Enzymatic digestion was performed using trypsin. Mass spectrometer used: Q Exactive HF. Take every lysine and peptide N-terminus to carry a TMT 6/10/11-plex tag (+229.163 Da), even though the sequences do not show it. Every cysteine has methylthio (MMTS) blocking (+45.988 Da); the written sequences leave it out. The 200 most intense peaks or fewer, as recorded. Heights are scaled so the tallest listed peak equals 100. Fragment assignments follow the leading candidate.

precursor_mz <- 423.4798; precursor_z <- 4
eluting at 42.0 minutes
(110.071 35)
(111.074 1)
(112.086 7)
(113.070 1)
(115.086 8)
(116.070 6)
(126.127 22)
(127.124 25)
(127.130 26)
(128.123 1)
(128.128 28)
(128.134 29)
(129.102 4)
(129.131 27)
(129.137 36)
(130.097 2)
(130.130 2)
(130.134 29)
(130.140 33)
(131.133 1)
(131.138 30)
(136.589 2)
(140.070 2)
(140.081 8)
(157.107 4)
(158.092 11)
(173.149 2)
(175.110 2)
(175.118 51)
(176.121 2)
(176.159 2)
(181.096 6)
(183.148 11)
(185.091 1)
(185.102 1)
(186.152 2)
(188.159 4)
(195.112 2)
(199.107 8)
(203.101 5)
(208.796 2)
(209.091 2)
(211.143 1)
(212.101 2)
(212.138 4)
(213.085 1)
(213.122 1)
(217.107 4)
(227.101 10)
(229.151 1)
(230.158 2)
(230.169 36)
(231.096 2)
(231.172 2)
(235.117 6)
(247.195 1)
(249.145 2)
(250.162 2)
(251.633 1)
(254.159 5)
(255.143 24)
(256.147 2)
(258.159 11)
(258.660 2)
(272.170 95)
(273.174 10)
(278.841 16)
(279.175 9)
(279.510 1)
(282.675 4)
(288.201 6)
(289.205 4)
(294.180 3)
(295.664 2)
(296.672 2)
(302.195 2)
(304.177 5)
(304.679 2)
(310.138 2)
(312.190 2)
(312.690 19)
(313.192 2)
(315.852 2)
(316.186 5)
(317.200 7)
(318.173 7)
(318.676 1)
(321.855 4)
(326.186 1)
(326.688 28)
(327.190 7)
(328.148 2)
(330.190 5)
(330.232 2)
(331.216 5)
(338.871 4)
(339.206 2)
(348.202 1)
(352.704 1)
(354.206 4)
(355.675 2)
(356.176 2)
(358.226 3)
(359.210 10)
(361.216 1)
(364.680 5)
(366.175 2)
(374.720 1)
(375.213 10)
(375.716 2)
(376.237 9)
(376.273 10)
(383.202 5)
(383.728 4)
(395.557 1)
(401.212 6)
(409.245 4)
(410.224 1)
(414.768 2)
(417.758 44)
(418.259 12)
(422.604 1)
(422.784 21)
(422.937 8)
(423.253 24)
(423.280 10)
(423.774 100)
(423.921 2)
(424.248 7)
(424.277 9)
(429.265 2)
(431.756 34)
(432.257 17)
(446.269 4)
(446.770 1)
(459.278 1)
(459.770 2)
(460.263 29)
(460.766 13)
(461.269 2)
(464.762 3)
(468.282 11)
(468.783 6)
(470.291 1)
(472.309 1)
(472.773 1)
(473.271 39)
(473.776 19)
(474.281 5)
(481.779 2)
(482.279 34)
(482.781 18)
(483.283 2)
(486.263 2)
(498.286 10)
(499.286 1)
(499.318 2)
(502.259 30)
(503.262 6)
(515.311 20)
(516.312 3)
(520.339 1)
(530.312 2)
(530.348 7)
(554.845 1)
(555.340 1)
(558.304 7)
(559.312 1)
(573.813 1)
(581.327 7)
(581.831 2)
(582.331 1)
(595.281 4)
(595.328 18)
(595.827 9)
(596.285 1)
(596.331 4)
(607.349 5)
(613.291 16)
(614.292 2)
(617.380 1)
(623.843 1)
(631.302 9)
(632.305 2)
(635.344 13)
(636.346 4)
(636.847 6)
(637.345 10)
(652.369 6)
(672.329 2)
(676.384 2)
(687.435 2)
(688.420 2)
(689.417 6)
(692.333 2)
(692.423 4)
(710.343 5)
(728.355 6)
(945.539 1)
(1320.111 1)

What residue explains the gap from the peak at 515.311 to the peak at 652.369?
gap=137.058; residue=histidine (H); residue mass=137.059

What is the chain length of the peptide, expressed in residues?
12 residues.

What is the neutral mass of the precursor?
In daltons, 1689.890, from (m/z − 1.00728) × 4.

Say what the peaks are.
immonium H at 110.071 | immonium H M+1 at 111.074 | immonium R-NH3 at 112.086 | tag reporter at 126.127 | tag reporter at 127.124 | tag reporter at 127.130 | tag reporter at 128.123 | tag reporter at 128.128 | tag reporter at 128.134 | tag reporter at 129.131 | tag reporter at 129.137 | tag reporter at 130.130 | tag reporter at 130.134 | tag reporter at 130.140 | tag reporter at 131.133 | tag reporter at 131.138 | y2^2 at 136.589 | y1-H2O at 157.107 | y1-NH3 at 158.092 | y1 at 175.118 | y1 M+1 at 176.121 | int(TP-H2O) at 181.096 | int(PL-CO) at 183.148 | int(TP) at 199.107 | int(ET-CO) at 203.101 | int(PE-H2O) at 209.091 | int(PL) at 211.143 | int(ET-H2O) at 213.085 | int(PE) at 227.101 | tag ion at 230.169 | int(ET) at 231.096 | tag ion M+1 at 231.172 | int(HP) at 235.117 | y4^2 at 251.633 | y2-H2O at 254.159 | y2-NH3 at 255.143 | y2-NH3 M+1 at 256.147 | b2^2 at 258.159 | b2^2 M+1 at 258.660 | y2 at 272.170 | y2 M+1 at 273.174 | int(PLT-H2O) at 294.180 | int(TPE-H2O) at 310.138 | int(PLT) at 312.190 | b3-NH3^2 at 318.173 | b3-NH3^2 M+1 at 318.676 | b6^3 at 321.855 | b3^2 at 326.688 | b3^2 M+1 at 327.190 | int(TPE) at 328.148 | a1 at 331.216 | int(HPL) at 348.202 | b7^3 at 354.206 | y6-H2O^2 at 355.675 | y6-H2O^2 M+1 at 356.176 | b1 at 359.210 | y6^2 at 364.680 | b4^2 at 375.213 | b4^2 M+1 at 375.716 | y3-H2O at 383.202 | y3 at 401.212 | int(PLTP) at 409.245 | b5^2 at 431.756 | b5^2 M+1 at 432.257 | b6-H2O^2 at 473.271 | b6-H2O^2 M+1 at 473.776 | b6-H2O^2 M+2 at 474.281 | b6^2 at 482.279 | b6^2 M+1 at 482.781 | b6^2 M+2 at 483.283 | b2-NH3 at 498.286 | b2-NH3 M+1 at 499.286 | y4 at 502.259 | y4 M+1 at 503.262 | b2 at 515.311 | b2 M+1 at 516.312 | b8^2 at 595.328 | b8^2 M+1 at 595.827 | b8^2 M+2 at 596.331 | y5-H2O at 613.291 | y5-H2O M+1 at 614.292 | y5 at 631.302 | y5 M+1 at 632.305 | b3-NH3 at 635.344 | b3-NH3 M+1 at 636.346 | b9-H2O^2 at 636.847 | b3 at 652.369 | y6-H2O at 710.343 | y6 at 728.355 | b6-H2O at 945.539

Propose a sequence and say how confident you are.
ERHPLTPETEPR, almost certain, 99%

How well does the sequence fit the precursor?
The theoretical value, m/z 423.4823, yields a relative error of -5.9 ppm.

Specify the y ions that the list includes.
y1, y2, y3, y4, y5 and y6.

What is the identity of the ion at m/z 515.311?
At m/z 515.311: b2, corresponding to the first 2 residues (ER), charge 1+.

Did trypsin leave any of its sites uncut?
Yes: after R2 (1 in all).